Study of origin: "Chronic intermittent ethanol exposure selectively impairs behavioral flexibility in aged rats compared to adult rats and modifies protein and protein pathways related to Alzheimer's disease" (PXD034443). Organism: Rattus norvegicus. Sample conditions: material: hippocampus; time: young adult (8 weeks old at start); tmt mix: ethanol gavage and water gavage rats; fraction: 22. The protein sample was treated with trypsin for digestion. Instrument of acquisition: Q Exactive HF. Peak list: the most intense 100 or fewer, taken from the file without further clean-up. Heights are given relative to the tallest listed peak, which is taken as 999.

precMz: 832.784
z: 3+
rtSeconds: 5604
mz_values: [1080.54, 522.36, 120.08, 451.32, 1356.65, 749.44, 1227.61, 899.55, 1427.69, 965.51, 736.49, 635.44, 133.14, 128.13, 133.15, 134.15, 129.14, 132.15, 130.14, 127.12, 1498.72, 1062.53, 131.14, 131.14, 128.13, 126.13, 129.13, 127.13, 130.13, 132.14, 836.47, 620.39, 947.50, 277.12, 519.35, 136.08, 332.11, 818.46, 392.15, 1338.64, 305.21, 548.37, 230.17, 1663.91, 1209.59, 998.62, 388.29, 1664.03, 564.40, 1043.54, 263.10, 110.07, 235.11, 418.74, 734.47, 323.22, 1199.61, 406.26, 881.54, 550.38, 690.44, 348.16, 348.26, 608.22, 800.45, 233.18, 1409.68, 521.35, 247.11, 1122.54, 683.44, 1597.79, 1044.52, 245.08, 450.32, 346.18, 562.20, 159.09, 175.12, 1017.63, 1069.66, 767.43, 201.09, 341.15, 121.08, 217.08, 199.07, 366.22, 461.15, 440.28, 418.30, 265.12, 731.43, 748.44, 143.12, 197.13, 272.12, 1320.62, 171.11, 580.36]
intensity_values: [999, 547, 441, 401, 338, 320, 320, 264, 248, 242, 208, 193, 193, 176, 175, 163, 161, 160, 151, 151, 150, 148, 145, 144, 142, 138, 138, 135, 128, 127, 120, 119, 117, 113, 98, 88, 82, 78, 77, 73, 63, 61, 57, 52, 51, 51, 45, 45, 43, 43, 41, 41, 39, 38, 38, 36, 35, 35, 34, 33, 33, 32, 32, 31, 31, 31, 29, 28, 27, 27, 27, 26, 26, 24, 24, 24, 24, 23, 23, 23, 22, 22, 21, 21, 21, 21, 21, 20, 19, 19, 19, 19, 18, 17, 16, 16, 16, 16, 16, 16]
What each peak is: 120.08 is F immonium, 121.08 is F immonium isotope, 126.13 is reporter ion, 127.12 is reporter ion, 127.13 is reporter ion, 128.13 is reporter ion, 128.13 is reporter ion, 129.13 is reporter ion, 129.14 is reporter ion, 130.13 is reporter ion, 130.14 is reporter ion, 131.14 is reporter ion, 131.14 is reporter ion, 132.14 is reporter ion, 132.15 is reporter ion, 133.14 is reporter ion, 133.15 is reporter ion, 134.15 is reporter ion, 136.08 is Y immonium, 143.12 is int(AV-CO), 171.11 is int(AV), 199.07 is int(ES-H2O), 201.09 is int(EA), 217.08 is int(ES), 235.11 is int(DF-CO), 245.08 is int(ED), 247.11 is int(YT-H2O), 263.10 is int(DF), 265.12 is int(YT), 272.12 is int(EAA), 277.12 is int(FE), 305.21 is intact tag, 332.11 is int(SED), 348.16 is int(FEA), 392.15 is int(EDF), 406.26 is b1, 451.32 is y1, 461.15 is int(ESED), 519.35 is b2, 522.36 is y2, 620.39 is b3, 635.44 is y3, 731.43 is b4-H2O, 736.49 is y4, 749.44 is b4, 818.46 is b5-H2O, 836.47 is b5, 881.54 is y5-H2O, 899.55 is y5, 947.50 is b6-H2O, 965.51 is b6, 998.62 is y6, 1062.53 is b7-H2O, 1069.66 is y7, 1080.54 is b7, 1199.61 is a8, 1209.59 is b8-H2O, 1227.61 is b8, 1338.64 is b9-H2O, 1356.65 is b9, 1409.68 is b10-H2O, 1427.69 is b10, 1498.72 is b11, 1597.79 is b12
First choice: [+304.2071]-TLTESEDFEAAVYTLAK[+304.2071] 99%
Formula: C100[13C]14H180N20[15N]4O37
Calculated mass: 2495.3292 Da
Cleavages seen: 16 of 16
Taxon: Rattus norvegicus